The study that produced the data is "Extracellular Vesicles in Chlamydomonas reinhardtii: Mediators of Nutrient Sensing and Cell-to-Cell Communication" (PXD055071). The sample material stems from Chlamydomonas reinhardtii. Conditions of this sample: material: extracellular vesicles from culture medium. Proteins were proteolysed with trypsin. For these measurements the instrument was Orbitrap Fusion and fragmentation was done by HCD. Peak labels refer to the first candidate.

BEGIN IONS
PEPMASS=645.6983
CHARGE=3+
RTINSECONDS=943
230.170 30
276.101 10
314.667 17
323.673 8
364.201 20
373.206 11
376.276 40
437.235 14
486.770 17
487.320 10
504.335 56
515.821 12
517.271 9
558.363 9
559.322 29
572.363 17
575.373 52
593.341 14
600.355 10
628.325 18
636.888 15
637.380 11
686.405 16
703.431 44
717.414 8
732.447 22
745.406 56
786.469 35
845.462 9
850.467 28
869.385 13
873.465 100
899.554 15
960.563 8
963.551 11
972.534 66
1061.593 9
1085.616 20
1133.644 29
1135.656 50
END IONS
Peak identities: 376.276: y1 | 504.335: y2 | 575.373: y3 | 703.431: y4 | 850.467: y5 | 963.551: y6 | 745.406: b5 | 873.465: b6 | 972.534: b7 | 1085.616: b8 | 686.405: y4-17 | 786.469: y5-64 | 899.554: y6-64 | 628.325: b4-18 | 717.414: a5 | 276.101: int. M[Oxidation]Q | 230.170: cleaved tag
First choice: [TMT6plex]-SNQSVQVIM[Oxidation]QAQK[TMT6plex], secure, 99%
Mods: a TMT 6/10/11-plex tag on the N-terminus, oxidation on M9 and a TMT 6/10/11-plex tag on K13
Elemental formula: C76[13C]8H145N21[15N]2O26S
Mass error: +3.6 ppm
Explained intensity: 63%
Protein: Uncharacterized protein (CHLRE_03g196900v5, A8IWT7)
Location: 65-77
Organism: Chlamydomonas reinhardtii
Measured neutral mass: 1934.073 Da